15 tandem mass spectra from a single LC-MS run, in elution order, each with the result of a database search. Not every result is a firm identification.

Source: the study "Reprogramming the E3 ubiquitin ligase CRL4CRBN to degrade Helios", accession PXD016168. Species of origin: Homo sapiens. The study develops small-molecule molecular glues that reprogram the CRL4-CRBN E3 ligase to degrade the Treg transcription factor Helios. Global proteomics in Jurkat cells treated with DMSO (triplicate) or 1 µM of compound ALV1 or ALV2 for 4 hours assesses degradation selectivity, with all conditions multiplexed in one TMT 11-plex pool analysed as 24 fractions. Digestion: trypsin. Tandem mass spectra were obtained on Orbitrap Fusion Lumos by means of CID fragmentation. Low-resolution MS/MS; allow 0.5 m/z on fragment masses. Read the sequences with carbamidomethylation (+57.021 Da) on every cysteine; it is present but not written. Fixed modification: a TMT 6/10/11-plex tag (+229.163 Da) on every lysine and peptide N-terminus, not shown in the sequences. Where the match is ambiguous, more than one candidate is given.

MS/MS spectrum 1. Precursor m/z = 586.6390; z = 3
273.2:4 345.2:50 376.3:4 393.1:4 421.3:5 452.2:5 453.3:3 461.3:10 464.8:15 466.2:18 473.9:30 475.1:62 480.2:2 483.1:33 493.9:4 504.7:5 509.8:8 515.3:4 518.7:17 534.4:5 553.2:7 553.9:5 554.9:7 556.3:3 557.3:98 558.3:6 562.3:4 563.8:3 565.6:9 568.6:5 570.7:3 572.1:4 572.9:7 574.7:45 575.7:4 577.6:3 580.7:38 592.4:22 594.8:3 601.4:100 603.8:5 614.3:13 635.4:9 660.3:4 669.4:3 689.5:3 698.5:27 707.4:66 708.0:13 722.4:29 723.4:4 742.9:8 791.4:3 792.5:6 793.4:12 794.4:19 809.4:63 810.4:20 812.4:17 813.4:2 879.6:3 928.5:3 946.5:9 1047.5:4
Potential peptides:
  DPN[Deamidated]GPTHSSTLFVR (prob. 98%)
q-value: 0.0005 | Observed mass: 1756.895 Da | Order not fixed by the main ion series: P2-N3, V13-R14
Assignments: {"b1": 345.2, "y3": 421.3, "y8-18^2": 464.8, "b7-18^2 or y13-18^3": 466.2, "y8^2": 473.9, "b7^2": 475.1, "b8^2": 518.7, "y4": 534.4, "b3": 557.3, "b3 M+1": 558.3, "b9^2": 562.3, "y10^2": 572.9, "p-18^3": 580.7, "y11-18^2": 592.4, "y11^2": 601.4, "b4": 614.3, "y5": 635.4, "b11^2": 669.4, "y13-18^2": 698.5, "y13^2": 707.4, "y6": 722.4, "y6 M+1": 723.4, "b12^2": 742.9, "y7-18": 791.4, "b6-18": 794.4, "y7": 809.4, "y7 M+1": 810.4, "b6": 812.4, "b6 M+1": 813.4, "y8-18": 928.5, "y8": 946.5, "y9": 1047.5}

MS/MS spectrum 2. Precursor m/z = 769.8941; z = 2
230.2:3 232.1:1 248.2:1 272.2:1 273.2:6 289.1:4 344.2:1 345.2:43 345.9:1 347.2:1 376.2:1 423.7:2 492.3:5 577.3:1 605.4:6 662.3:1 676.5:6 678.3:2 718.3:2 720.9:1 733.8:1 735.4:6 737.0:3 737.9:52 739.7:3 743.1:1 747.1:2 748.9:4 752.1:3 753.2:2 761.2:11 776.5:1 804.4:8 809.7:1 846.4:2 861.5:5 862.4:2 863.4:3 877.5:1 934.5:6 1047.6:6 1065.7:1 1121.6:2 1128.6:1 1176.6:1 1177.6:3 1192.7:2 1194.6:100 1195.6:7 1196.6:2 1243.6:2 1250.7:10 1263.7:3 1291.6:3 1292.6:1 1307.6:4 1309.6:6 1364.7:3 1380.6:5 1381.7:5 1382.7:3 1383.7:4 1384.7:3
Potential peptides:
  N[Deamidated]FIAQGPYENR (prob. 99%)
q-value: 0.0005 | Observed mass: 1537.774 Da | Order not fixed by the main ion series: P7-Y8
Assignments: {"y2": 289.1, "b1": 345.2, "b2": 492.3, "b3": 605.4, "b4": 676.5, "y6": 735.4, "p-18^2": 761.2, "b5": 804.4, "b6": 861.5, "b6 M+1": 862.4, "y7": 863.4, "y8": 934.5, "y9": 1047.6, "b8": 1121.6, "y10-17": 1177.6, "y10": 1194.6, "y10 M+1": 1195.6, "b9": 1250.7, "b10": 1364.7}

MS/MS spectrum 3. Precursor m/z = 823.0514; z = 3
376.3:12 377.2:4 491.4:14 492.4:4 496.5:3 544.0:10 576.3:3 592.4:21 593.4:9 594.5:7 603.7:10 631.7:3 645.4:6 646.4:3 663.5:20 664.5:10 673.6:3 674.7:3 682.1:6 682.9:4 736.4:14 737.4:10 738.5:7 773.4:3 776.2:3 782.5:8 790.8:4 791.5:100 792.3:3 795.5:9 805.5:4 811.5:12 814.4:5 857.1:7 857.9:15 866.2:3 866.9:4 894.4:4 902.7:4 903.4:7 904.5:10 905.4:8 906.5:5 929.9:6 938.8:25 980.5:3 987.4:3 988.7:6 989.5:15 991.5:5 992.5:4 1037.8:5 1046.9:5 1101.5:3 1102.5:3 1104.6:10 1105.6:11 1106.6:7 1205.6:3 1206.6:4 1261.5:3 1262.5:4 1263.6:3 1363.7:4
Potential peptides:
  TASSCPASLTCDCYATDK isolated at M+1 (prob. 99%)
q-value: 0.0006 | Observed mass: 2466.132 Da (M+1 peak) | Order not fixed by the main ion series: T1-S3, P6-A7, D12-Y14
Assignments: {"y1": 376.3, "y1 M+1": 377.2, "y2": 491.4, "y2 M+1": 492.4, "b9-18^2": 544.0, "b4": 576.3, "y3": 592.4, "y3 M+1": 593.4, "b10^2": 603.7, "y4-18": 645.4, "y4": 663.5, "y4 M+1": 664.5, "y9^2": 682.1, "b5": 736.4, "a6": 805.5, "y13^2": 866.2, "b7": 904.5, "b16^2": 988.7, "y15^2": 989.5, "b8": 991.5, "y7": 1101.5, "b9": 1104.6, "b10": 1205.6, "y8": 1261.5}

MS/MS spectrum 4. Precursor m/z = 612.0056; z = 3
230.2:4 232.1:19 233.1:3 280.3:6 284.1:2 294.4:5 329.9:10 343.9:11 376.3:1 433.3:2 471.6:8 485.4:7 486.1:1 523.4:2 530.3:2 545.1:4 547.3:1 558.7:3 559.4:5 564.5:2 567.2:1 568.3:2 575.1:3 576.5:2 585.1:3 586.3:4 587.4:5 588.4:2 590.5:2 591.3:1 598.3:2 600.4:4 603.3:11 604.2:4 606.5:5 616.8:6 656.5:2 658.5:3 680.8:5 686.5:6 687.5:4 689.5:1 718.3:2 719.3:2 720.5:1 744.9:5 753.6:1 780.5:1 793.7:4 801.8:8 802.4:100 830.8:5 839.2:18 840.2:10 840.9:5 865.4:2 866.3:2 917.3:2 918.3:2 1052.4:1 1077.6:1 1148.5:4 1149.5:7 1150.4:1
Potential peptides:
  KVPWFDQQN[Deamidated]GR (prob. 90%)
Observed mass: 1832.995 Da | Order not fixed by the main ion series: P3-W4, Q7-N9, G10-R11
Assignments: {"y2": 232.1, "b2^2": 343.9, "b4^2": 485.4, "b1": 587.4, "b1 M+1": 588.4, "y5": 603.3, "y5 M+1": 604.2, "a2": 658.5, "b2": 686.5, "y6": 718.3, "b9^2": 802.4, "y7": 865.4, "y9": 1148.5}

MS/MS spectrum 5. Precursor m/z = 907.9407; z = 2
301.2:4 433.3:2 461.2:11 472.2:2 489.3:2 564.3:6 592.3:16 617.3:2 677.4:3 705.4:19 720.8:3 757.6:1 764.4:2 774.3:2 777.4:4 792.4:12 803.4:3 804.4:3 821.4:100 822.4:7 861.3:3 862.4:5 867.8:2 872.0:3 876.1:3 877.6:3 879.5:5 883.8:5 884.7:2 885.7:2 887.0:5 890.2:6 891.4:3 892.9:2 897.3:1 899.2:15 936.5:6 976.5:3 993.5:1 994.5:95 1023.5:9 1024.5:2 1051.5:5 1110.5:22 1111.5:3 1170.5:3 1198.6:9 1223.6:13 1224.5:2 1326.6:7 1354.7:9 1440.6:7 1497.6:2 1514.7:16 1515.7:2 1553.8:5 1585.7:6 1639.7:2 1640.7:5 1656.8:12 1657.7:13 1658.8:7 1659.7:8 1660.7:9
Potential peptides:
  ACMLSSN[Deamidated]GFQNISR (prob. 99%)
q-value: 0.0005 | Observed mass: 1813.867 Da | Order not fixed by the main ion series: none
Assignments: {"b1": 301.2, "a2": 433.3, "b2": 461.2, "y4-17": 472.2, "y4": 489.3, "a3": 564.3, "b3": 592.3, "y5": 617.3, "a4": 677.4, "b4": 705.4, "b5": 792.4, "y7-18": 803.4, "y7": 821.4, "y7 M+1": 822.4, "b6-18": 861.3, "b6-17": 862.4, "b6": 879.5, "p-18^2": 899.2, "y8": 936.5, "b7-18": 976.5, "b7": 994.5, "y9": 1023.5, "y9 M+1": 1024.5, "b8": 1051.5, "y10": 1110.5, "y10 M+1": 1111.5, "a9": 1170.5, "b9": 1198.6, "y11": 1223.6, "y11 M+1": 1224.5, "b10": 1326.6, "y12": 1354.7, "b11": 1440.6, "y13-17": 1497.6, "y13": 1514.7, "y13 M+1": 1515.7, "b12": 1553.8, "b13": 1640.7}

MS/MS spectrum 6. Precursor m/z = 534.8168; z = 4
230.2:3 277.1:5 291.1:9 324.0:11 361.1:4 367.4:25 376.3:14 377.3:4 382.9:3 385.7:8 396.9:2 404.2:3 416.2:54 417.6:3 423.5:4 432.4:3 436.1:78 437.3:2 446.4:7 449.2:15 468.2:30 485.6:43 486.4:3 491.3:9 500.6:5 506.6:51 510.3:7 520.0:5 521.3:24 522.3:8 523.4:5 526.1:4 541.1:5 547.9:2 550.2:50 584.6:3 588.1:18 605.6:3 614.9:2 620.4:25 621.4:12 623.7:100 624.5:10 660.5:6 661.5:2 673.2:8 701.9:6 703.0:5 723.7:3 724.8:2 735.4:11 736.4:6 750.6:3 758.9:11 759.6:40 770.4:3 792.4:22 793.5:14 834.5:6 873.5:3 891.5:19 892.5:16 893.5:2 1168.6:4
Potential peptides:
  GSFVN[Deamidated]GVFEVHKK (prob. 95%)
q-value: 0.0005 | Observed mass: 2135.238 Da | Order not fixed by the main ion series: G1-F3
Assignments: {"y2^2": 367.4, "y1": 376.3, "y1 M+1": 377.3, "b6^2": 396.9, "y6^3": 416.2, "y3^2": 436.1, "b7^2": 446.4, "y7^3": 449.2, "y8^3": 468.2, "y4^2": 485.6, "y9^3": 506.6, "b3": 521.3, "b3 M+1": 522.3, "y5^2": 550.2, "b4": 620.4, "b4 M+1": 621.4, "y6^2": 623.7, "y7^2": 673.2, "b5": 735.4, "b5 M+1": 736.4, "y9^2": 758.9, "b6": 792.4, "b6 M+1": 793.5, "b7": 891.5}

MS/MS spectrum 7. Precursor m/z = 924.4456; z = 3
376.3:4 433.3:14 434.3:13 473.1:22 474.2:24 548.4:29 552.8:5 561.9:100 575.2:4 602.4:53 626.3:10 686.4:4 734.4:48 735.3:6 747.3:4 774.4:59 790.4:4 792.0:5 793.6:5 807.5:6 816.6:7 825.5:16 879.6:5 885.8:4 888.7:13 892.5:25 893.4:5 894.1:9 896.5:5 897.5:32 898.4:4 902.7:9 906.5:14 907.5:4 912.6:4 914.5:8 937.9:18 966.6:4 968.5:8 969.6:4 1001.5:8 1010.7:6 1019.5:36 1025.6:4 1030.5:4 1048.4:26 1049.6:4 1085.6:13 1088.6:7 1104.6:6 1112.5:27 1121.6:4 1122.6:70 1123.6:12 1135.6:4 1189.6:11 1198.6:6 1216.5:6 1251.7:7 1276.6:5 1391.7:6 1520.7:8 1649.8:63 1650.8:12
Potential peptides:
  GFPAPSQSSTSDEEPGAYWN[Deamidated]GK (prob. 98%)
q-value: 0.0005 | Observed mass: 2770.315 Da | Order not fixed by the main ion series: G1-A4, P5-Q7
Assignments: {"y1": 376.3, "y2": 433.3, "y3": 548.4, "y8^2": 561.9, "b4": 602.4, "y9^2": 626.3, "y4": 734.4, "y4 M+1": 735.3, "y12^2": 792.0, "b14-18^2": 816.6, "b14^2": 825.5, "y5-18": 879.6, "b7-18": 896.5, "y5": 897.5, "y5 M+1": 898.4, "b16^2": 902.7, "b7": 914.5, "b17^2": 937.9, "y6": 968.5, "y6 M+1": 969.6, "b8": 1001.5, "b18^2": 1019.5, "y7": 1025.6, "y18^2": 1085.6, "b9": 1088.6, "y8-18": 1104.6, "y8": 1122.6, "y8 M+1": 1123.6, "b10": 1189.6, "b21^2": 1198.6, "y9": 1251.7, "b11": 1276.6, "b12": 1391.7, "b13": 1520.7, "b14": 1649.8, "b14 M+1": 1650.8}

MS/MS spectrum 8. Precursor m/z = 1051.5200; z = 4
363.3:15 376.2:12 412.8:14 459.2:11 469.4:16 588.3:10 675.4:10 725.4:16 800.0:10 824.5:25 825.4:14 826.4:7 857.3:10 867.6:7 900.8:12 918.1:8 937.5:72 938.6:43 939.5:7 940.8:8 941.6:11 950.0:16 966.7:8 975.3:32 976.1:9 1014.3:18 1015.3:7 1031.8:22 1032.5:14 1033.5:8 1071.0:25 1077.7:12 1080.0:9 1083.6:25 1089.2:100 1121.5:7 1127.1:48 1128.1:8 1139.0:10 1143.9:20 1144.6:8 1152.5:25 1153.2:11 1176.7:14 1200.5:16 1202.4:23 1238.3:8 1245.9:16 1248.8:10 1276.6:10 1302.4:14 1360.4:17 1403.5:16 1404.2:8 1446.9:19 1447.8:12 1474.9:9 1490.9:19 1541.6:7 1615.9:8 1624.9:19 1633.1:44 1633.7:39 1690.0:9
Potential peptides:
  NDEHVLPSTSSSDNSVQLLNTNQNHYECIALDK isolated at M+2 (prob. 30%)
  NDEHVLPSTSSSDNSVQLLN[Deamidated]TNQNHYECIALDK isolated at M+1 (prob. 20%)
  NDEHVLPSTSSSDN[Deamidated]SVQLLNTNQNHYECIALDK isolated at M+1 (prob. 15%)
  NDEHVLPSTSSSDNSVQLLNTNQN[Deamidated]HYECIALDK isolated at M+1 (prob. 10%)
The 1 Da shift has two readings: isotope or deamidation.
Observed mass: 4202.051 Da (M+2 peak)
Assignments under the best match: {"b4^2": 363.3, "y1": 376.2, "b5^2": 412.8, "b2": 459.2, "b6^2": 469.4, "b3": 588.3, "y4": 675.4, "b4": 725.4, "b13^2": 800.0, "b5": 824.5, "b5 M+1": 825.4, "b14^2": 857.3, "y12^2": 867.6, "y13^2": 918.1, "b6": 937.5, "b6 M+1": 938.6, "b16^2": 950.0, "y14^2": 975.3, "b17^2": 1014.3, "y15^2": 1031.8, "y7": 1077.7, "y27^3": 1089.2, "b8": 1121.5, "b19^2": 1127.1, "y17^2": 1152.5, "y20^2": 1302.4, "y22^2": 1403.5, "y23^2": 1446.9, "y27^2": 1633.1}

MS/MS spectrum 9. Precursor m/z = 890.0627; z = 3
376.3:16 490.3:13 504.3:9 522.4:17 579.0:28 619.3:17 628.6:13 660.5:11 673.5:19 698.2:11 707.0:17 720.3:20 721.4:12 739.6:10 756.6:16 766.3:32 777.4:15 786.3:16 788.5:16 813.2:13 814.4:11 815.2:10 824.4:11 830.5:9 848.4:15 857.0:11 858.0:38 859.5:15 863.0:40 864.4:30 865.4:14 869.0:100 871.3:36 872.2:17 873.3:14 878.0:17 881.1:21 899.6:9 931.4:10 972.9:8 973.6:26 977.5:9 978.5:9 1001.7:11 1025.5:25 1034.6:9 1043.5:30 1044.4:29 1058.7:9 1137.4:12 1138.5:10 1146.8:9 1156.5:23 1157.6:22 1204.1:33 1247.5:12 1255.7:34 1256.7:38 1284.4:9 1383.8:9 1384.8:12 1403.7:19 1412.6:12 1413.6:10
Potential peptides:
  YCDFDILVQM[Oxidation]CEQTDNQSR isolated at M+1 (prob. 85%)
  YCDFDILVQ[Deamidated]M[Oxidation]CEQTDNQSR (prob. 10%)
The 1 Da shift has two readings: isotope or deamidation.
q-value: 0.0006 | Observed mass: 2667.166 Da (M+1 peak) | Order not fixed by the main ion series: Y1-I6, N16-R19
Assignments under the best match: {"y4": 504.3, "y5": 619.3, "y11^2": 707.0, "y6": 720.3, "y6 M+1": 721.4, "y12^2": 756.6, "b10^2": 766.3, "y13^2": 813.2, "y7": 848.4, "y8": 977.5, "b6": 1043.5, "y9": 1137.4, "y9 M+1": 1138.5, "b7": 1156.5, "b8": 1255.7, "y10": 1284.4, "b9": 1383.8, "y11": 1412.6, "y11 M+1": 1413.6}

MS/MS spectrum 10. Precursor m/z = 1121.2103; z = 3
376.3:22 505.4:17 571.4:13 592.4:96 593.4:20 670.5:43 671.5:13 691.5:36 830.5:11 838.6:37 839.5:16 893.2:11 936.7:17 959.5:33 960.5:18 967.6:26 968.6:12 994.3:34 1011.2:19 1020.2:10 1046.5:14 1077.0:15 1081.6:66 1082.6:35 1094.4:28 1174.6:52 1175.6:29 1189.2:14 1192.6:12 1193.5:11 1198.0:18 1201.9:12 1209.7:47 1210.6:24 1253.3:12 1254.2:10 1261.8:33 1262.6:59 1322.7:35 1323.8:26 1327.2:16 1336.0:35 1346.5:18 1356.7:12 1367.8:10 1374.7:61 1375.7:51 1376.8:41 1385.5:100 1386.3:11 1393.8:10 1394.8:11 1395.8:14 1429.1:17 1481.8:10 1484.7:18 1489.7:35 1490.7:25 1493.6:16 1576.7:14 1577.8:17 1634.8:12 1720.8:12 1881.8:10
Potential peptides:
  NLNVCESQSLDSGSCSALQN[Deamidated]EFVSEK (prob. 70%)
  NLNVCESQSLDSGSCSALQ[Deamidated]NEFVSEK (prob. 15%)
Observed mass: 3360.609 Da
Assignments under the best match: {"y1": 376.3, "y2": 505.4, "b3": 571.4, "y3": 592.4, "y3 M+1": 593.4, "b4": 670.5, "b4 M+1": 671.5, "y4": 691.5, "b5": 830.5, "y5": 838.6, "y5 M+1": 839.5, "b6": 959.5, "b6 M+1": 960.5, "y6": 967.6, "y6 M+1": 968.6, "y16^2": 994.3, "b17-18^2": 1011.2, "b17^2": 1020.2, "b7": 1046.5, "y7": 1082.6, "y18^2": 1094.4, "b8": 1174.6, "b8 M+1": 1175.6, "b20-18^2": 1189.2, "y8-18": 1192.6, "b20^2": 1198.0, "y8": 1210.6, "b9": 1261.8, "b21^2": 1262.6, "y9": 1323.8, "b22-18^2": 1327.2, "b22^2": 1336.0, "y22^2": 1346.5, "b10-18": 1356.7, "b10": 1374.7, "b10 M+1": 1375.7, "b23^2": 1385.5, "y10": 1394.8, "b24^2": 1429.1, "y11": 1481.8, "b25-18^2": 1484.7, "b11": 1489.7, "b11 M+1": 1490.7, "b25^2": 1493.6, "b12": 1576.7, "b14": 1720.8}

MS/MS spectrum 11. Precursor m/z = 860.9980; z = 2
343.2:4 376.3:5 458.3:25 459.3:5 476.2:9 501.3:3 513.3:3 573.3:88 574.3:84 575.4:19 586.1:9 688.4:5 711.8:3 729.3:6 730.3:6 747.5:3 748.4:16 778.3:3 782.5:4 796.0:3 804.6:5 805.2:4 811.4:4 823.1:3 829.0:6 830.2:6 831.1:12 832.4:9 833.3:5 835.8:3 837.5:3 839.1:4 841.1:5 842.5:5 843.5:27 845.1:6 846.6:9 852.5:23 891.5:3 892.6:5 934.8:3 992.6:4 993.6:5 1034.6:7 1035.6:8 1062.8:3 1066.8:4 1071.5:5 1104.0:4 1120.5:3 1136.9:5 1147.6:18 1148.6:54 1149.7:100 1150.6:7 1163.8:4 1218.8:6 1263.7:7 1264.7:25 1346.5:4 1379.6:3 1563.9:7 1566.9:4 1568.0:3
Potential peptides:
  LDN[Deamidated]GVTGFIPTK (prob. 99%)
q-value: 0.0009 | Observed mass: 1719.981 Da | Order not fixed by the main ion series: G4-V5, G7-F8, P10-T11
Assignments: {"b1": 343.2, "y1": 376.3, "b2": 458.3, "b3": 573.3, "b5": 729.3, "y6": 891.5, "y7": 992.6, "b8": 1034.6, "b9": 1147.6, "y9": 1148.6, "y10": 1263.7}

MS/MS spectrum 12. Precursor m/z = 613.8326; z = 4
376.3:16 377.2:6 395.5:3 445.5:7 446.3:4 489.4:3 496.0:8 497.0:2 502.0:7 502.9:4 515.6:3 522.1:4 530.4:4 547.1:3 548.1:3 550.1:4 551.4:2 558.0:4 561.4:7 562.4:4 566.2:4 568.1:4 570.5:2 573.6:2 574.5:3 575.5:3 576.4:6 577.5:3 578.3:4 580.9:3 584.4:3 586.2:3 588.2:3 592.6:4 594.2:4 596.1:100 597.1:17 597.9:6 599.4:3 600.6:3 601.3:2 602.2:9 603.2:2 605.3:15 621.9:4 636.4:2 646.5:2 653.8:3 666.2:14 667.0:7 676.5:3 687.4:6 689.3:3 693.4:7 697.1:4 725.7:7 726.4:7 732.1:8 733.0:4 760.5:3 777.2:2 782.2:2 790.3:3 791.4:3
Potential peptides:
  TECAVVLGSLAMGTENNVK isolated at M+1 (prob. 85%)
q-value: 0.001 | Observed mass: 2451.301 Da (M+1 peak) | Order not fixed by the main ion series: T1-A11, M12-V18
Assignments: {"y1": 376.3, "b3-18": 602.2, "b3-18 M+1": 603.2, "b11^2": 666.2}

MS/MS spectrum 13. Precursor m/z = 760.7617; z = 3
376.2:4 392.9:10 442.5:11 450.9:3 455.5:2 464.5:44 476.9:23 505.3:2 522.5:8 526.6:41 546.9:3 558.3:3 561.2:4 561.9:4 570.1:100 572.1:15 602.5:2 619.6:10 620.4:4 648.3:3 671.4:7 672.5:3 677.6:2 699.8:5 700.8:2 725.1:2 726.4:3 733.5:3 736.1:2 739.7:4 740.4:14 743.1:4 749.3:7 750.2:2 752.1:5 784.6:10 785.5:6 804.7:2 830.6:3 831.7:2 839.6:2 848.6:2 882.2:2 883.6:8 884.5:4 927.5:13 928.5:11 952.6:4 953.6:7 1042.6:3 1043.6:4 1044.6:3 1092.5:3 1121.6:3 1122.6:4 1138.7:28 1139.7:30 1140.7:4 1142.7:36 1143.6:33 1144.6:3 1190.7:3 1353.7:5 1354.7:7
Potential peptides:
  N[Deamidated]NVLIVCVPNPPIDEK (prob. 50%)
  NN[Deamidated]VLIVCVPNPPIDEK (prob. 50%)
These differ only in where the modification sits.
Observed mass: 2279.263 Da
Assignments under the best match: {"y1": 376.2, "b5^2": 392.9, "b6^2": 442.5, "y6^2": 464.5, "y2": 505.3, "b3": 558.3, "y8^2": 570.1, "b8^2": 572.1, "y9^2": 619.6, "b4": 671.4, "b4 M+1": 672.5, "b10^2": 677.6, "y4": 733.5, "b5": 784.6, "b5 M+1": 785.5, "y5": 830.6, "b6": 883.6, "b6 M+1": 884.5, "y6": 927.5, "b7": 1043.6, "b7 M+1": 1044.6, "y8-17": 1121.6, "y8": 1138.7, "b8": 1142.7}

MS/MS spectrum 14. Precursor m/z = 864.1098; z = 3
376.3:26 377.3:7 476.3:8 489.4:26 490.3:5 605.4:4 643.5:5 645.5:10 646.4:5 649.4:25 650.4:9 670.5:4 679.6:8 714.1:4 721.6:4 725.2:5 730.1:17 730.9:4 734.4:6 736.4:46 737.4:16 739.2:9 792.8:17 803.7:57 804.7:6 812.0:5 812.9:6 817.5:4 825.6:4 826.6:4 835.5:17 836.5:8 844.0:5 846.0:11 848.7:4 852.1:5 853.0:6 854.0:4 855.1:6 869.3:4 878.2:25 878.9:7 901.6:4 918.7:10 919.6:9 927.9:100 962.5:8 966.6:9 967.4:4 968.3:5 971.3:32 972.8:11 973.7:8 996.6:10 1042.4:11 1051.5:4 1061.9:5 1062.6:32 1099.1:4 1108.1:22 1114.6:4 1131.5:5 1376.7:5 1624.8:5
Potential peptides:
  FVEEQGPN[Deamidated]SSATFMVSCLK (prob. 90%)
Observed mass: 2589.308 Da | Order not fixed by the main ion series: F1-V2, Q5-N8
Assignments: {"y1": 376.3, "b2": 476.3, "y2": 489.4, "y2 M+1": 490.3, "b3": 605.4, "y9^2": 643.5, "y3": 649.4, "y3 M+1": 650.4, "b4": 734.4, "y4": 736.4, "y4 M+1": 737.4, "b12^2": 739.2, "b13-18^2": 803.7, "b13^2": 812.9, "y5-18": 817.5, "y5": 835.5, "b14^2": 878.2, "b6-18": 901.6, "b15^2": 927.9, "b16-18^2": 962.5, "y6": 966.6, "y6 M+1": 967.4, "b16^2": 971.3, "b17-18^2": 1042.4, "b17^2": 1051.5, "b8-17": 1114.6, "b8": 1131.5, "b11": 1376.7, "b13": 1624.8}

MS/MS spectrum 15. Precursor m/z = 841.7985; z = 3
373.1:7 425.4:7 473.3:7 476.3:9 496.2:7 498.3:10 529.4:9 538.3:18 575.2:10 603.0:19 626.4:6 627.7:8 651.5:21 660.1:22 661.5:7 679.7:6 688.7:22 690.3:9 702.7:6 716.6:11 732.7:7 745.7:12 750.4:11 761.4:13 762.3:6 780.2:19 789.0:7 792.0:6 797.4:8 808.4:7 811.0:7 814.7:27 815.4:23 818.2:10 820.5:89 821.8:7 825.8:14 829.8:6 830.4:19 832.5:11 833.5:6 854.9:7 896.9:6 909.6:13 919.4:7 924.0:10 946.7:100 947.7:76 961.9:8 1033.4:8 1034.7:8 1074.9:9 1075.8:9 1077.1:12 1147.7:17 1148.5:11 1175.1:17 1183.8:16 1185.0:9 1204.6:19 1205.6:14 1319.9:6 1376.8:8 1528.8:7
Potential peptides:
  M[Oxidation]VVDAANSNGPFQPVVLLHIR isolated at M+1 (prob. 95%)
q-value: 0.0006 | Observed mass: 2522.374 Da (M+1 peak) | Order not fixed by the main ion series: M1-V2, V3-D4, N7-S8, P11-Q13, P14-V15, L18-I20
Assignments: {"b2": 476.3, "y4": 538.3, "b10^2": 603.0, "y5": 651.5, "y11^2": 660.1, "y12^2": 688.7, "b4": 690.3, "y13^2": 745.7, "y6": 750.4, "b5": 761.4, "b5 M+1": 762.3, "y14-18^2 or b13-18^2": 780.2, "b6": 832.5, "b6 M+1": 833.5, "y8": 946.7, "y8 M+1": 947.7, "b9": 1147.7, "b9 M+1": 1148.5, "b20^2": 1175.1, "b10": 1204.6, "b10 M+1": 1205.6}